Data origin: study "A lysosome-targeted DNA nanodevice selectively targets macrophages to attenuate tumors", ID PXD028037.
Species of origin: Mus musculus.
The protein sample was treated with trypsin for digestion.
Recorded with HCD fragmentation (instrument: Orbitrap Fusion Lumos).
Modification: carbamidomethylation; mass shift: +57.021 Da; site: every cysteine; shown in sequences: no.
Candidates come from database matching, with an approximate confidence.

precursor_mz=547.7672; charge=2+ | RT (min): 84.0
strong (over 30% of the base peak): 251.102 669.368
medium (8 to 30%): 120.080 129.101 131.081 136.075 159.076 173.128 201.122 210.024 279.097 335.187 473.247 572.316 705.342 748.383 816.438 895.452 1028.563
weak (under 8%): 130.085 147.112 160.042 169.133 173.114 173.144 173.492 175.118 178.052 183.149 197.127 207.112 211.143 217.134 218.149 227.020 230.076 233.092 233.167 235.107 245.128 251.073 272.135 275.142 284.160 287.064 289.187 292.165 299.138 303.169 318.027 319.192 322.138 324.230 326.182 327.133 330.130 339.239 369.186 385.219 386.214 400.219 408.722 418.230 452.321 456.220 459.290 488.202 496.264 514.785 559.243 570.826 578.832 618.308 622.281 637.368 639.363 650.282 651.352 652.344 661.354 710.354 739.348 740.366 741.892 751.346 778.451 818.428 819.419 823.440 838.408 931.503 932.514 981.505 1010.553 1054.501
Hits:
#1 DYFPVSPNR (0.99)
Mods: none
Formula: C50H71N13O15
Calculated monoisotopic mass: 1093.5193 Da
Error: +0.5 ppm
Share of listed intensity explained: 55%
Cleavages seen: 6 of 8
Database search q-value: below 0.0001
Observed mass: 1093.520 Da
Matched peaks: 175.118 is y1, 386.214 is y3, 473.247 is y4, 572.316 is y5, 669.368 is y6, 335.187 is y6 2+, 816.438 is y7, 408.722 is y7 2+, 279.097 is b2, 622.281 is b5, 272.135 is y2-NH3, 369.186 is y3-NH3, 456.220 is y4-NH3, 651.352 is y6-H2O, 652.344 is y6-NH3, 326.182 is y6-H2O 2+, 251.102 is a2, 169.133 is internal-PV-CO, 197.127 is internal-PV, 217.134 is internal-FP-CO, 245.128 is internal-FP, 284.160 is internal-PVS, 120.080 is immonium F, 136.075 is immonium Y
Probably mixed in: SAYYKPLLSAEEAAK (3+, m/z 547.62): 147.112 is y1, 159.076 is b2, 218.149 is y2, 289.187 is y3, 322.138 is b3, 418.230 is y4, 618.308 is y6, 705.342 is y7, 710.354 is b6, 818.428 is y8, 823.440 is b7, 931.503 is y9, 1028.563 is y10